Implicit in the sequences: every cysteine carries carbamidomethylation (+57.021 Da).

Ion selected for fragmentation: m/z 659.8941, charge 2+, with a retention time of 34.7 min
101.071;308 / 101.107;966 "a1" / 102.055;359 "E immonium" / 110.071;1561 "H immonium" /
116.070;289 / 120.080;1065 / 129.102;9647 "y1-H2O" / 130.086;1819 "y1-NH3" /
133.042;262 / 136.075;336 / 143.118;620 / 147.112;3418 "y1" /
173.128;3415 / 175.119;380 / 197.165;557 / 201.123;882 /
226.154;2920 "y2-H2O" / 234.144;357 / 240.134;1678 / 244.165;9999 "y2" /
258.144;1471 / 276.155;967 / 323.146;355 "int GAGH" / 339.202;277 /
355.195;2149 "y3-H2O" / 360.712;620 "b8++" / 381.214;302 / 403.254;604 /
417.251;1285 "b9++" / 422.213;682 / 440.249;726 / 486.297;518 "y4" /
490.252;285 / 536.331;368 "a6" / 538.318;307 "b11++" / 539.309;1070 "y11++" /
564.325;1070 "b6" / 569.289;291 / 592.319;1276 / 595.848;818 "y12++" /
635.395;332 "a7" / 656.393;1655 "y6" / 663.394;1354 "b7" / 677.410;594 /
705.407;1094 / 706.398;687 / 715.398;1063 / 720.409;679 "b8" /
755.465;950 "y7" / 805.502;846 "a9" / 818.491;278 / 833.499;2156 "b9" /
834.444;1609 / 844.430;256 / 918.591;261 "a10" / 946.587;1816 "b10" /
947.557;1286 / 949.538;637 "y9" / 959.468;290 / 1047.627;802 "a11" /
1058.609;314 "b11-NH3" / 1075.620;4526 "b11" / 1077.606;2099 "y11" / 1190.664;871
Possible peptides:
  KLGAGHVGIIEPK, 0.99
Calculated monoisotopic mass: 1317.7769 Da; Share of listed intensity explained: 70%; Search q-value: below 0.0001; From protein: SQOR (MEDL_41489, A0A8S3T3V0); Residues: 51-63; Species: Mytilus edulis; Neutral mass: 1317.774 Da; Order not shown by the fragments: G3-A4, G5-H6

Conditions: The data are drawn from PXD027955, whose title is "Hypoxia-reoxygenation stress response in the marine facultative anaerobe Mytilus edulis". The sample comes from Mytilus edulis. The protease used was trypsin. Tandem mass spectra were obtained on Q Exactive.